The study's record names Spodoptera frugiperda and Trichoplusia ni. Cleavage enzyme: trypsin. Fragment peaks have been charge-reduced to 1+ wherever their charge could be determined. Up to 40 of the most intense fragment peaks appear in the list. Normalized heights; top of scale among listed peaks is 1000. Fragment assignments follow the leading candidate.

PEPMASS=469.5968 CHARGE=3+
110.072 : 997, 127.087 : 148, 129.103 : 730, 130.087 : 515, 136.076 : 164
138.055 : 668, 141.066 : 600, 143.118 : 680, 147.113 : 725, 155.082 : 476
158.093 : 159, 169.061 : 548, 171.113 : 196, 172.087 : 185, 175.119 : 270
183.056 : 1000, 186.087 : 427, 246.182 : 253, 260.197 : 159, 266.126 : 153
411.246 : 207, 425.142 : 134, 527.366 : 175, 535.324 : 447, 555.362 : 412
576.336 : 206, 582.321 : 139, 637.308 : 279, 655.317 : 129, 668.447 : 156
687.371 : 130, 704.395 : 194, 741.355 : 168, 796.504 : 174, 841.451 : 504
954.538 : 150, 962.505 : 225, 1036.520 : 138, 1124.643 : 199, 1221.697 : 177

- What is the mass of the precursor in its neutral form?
  It is 1405.769 Da, since (m/z − 1.00728) × 3 gives that value.

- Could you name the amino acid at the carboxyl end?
  Lysine, i.e. K.

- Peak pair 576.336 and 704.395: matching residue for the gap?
  Between the peaks lies a gap of 128.059, matching glutamine (Q), for which the residue mass is 128.059.

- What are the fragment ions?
  immonium H at 110.072, y1-H2O at 129.103, y1-NH3 at 130.087, y1 at 147.113, a2 at 158.093, b2-NH3 at 169.061, b2 at 186.087, y2 at 260.197, y5 at 576.336, y6-NH3 at 687.371, y6 at 704.395, y7 at 841.451, y8 at 954.538, y10 at 1124.643, y11 at 1221.697

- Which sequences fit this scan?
  ANPGLLHQTTNLK (99%)